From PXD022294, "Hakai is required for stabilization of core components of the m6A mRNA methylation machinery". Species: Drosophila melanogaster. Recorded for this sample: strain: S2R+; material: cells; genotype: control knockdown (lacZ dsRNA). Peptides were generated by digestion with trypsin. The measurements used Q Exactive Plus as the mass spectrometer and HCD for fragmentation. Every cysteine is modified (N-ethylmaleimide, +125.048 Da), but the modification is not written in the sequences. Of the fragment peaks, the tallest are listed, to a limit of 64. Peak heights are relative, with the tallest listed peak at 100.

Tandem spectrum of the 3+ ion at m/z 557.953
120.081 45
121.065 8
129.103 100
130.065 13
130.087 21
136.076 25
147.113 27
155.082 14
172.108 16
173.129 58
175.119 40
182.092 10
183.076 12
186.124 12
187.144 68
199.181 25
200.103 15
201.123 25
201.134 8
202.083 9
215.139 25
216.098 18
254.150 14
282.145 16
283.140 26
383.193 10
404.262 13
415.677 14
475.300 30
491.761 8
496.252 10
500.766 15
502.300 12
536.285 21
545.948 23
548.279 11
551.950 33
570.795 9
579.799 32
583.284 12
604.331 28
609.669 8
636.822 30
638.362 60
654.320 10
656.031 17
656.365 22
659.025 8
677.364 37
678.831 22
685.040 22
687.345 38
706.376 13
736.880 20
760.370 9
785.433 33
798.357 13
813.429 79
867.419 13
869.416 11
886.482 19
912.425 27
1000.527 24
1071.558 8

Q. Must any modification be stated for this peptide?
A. No reportable modification.

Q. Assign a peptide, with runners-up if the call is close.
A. QAVTNSANTFYATKR
Match probability: 0.99

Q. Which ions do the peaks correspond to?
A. 638.362 = y5, 173.129 = internal-VT-28, 120.081 = immonium F, 175.119 = y1, 687.345 = y12^2, 785.433 = y6, 551.950 = precursor-18^3, 579.799 = y10^2, 636.822 = y11^2, 475.300 = y4, 201.123 = internal-VT, 136.076 = immonium Y, 1000.527 = y8, 678.831 = y12-17^2, 536.285 = y9^2, 736.880 = y13^2, 886.482 = y7, 216.098 = internal-TN, 282.145 = b3-17, 172.108 = a2, 200.103 = b2, 500.766 = y8^2, 404.262 = y3, 583.284 = b6-18, 183.076 = b2-17, 869.416 = b9-18, 654.320 = b7-18, 383.193 = b4-17, 182.092 = b2-18, 496.252 = b5-18, 570.795 = y10-18^2, 202.083 = internal-NS, 1071.558 = y9, 491.761 = y8-18^2

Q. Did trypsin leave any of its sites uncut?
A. After K14; 1 in total.

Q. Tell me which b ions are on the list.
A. b2.